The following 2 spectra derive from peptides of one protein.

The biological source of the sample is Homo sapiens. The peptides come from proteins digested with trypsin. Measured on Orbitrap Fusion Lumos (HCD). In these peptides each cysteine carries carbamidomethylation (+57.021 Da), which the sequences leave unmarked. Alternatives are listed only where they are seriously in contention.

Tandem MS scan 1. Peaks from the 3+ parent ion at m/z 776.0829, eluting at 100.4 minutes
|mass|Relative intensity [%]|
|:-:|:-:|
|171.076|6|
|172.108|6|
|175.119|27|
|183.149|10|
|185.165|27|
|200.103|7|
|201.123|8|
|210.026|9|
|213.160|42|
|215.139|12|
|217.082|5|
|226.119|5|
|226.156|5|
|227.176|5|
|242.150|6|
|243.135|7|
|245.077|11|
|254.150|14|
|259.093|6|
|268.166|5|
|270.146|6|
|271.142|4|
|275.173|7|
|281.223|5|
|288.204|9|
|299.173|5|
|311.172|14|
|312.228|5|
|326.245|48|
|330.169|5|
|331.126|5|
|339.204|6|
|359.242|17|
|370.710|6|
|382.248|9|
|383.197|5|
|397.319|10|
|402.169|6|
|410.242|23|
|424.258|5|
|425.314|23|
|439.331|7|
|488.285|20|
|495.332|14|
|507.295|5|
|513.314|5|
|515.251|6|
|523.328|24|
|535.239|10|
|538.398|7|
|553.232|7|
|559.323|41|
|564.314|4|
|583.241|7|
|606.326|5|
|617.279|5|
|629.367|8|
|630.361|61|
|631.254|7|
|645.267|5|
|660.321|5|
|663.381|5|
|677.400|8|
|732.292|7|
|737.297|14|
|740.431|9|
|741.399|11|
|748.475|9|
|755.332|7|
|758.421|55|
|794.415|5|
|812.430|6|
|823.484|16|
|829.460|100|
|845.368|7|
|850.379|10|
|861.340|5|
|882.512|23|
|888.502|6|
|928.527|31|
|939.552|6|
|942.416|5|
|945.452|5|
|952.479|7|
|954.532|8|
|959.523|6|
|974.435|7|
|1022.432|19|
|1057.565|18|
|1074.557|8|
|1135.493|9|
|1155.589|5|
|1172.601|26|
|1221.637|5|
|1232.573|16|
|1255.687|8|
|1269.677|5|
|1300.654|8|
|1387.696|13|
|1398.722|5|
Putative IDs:
- VLLVLTDGQSQDEVAQAAEALR - confident, 99%
Identified fragments:
- 172.108: internal-AQ-CO
- 175.119: y1
- 185.165: a2
- 200.103: internal-AQ
- 213.160: b2
- 215.139: internal-LT
- 217.082: internal-TD
- 227.176: internal-LL
- 245.077: internal-DE
- 271.142: internal-AQA
- 288.204: y2
- 299.173: internal-VAQ
- 326.245: b3
- 330.169: internal-LTD
- 331.126: internal-SQD
- 359.242: y3
- 370.710: y7-H2O++
- 397.319: a4
- 425.314: b4
- 439.331: internal-LLVL
- 488.285: y4
- 538.398: b5
- 559.323: y5
- 630.361: y6
- 741.399: y7-NH3
- 758.421: y7
- 812.430: y8-NH3
- 829.460: y8
- 928.527: y9
- 939.552: b9
- 1057.565: y10
- 1172.601: y11
- 1269.677: b12
- 1300.654: y12
- 1387.696: y13
- 1398.722: b13

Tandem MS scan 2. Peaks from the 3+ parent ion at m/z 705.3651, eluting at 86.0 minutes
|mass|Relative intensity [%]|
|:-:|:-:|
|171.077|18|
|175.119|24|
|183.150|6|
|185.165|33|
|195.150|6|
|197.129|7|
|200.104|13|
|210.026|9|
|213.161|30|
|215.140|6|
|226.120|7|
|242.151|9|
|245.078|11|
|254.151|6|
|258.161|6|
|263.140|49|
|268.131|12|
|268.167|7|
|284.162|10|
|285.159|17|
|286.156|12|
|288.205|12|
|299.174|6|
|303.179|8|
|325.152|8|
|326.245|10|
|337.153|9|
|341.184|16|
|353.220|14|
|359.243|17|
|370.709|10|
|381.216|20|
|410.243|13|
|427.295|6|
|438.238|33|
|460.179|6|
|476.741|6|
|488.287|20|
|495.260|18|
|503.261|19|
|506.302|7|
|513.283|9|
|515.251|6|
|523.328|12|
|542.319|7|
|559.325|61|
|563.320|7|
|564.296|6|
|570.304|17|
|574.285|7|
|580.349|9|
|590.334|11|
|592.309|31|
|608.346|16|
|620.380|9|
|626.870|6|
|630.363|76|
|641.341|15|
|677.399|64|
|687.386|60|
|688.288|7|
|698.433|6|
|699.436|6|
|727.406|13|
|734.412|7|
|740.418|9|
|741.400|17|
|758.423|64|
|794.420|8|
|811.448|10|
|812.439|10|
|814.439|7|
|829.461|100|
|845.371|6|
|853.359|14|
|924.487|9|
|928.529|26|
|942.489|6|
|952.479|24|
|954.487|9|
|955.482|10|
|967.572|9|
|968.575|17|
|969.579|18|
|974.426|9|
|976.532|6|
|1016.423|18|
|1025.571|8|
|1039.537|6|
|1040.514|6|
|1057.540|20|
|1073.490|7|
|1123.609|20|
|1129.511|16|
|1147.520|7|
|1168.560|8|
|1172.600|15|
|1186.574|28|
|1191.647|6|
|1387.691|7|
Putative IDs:
- LVLTDGQSQDEVAQAAEALR - confident, 99%
Identified fragments:
- 175.119: y1
- 185.165: a2
- 195.150: b2-H2O
- 197.129: internal-LT-H2O
- 200.104: internal-AQ
- 213.161: b2
- 215.140: internal-LT
- 245.078: internal-DE
- 288.205: y2
- 299.174: internal-VAQ
- 326.245: b3
- 359.243: y3
- 370.709: y7-H2O++
- 427.295: b4
- 488.287: y4
- 542.319: b5
- 559.325: y5
- 630.363: y6
- 727.406: b7
- 740.418: y7-H2O
- 741.400: y7-NH3
- 758.423: y7
- 811.448: y8-H2O
- 812.439: y8-NH3
- 814.439: b8
- 829.461: y8
- 924.487: b9-H2O
- 928.529: y9
- 942.489: b9
- 1168.560: b11-H2O
- 1172.600: y11
- 1186.574: b11
- 1387.691: y13

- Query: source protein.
  Collagen alpha-6(VI) chain (COL6A6, A6NMZ7).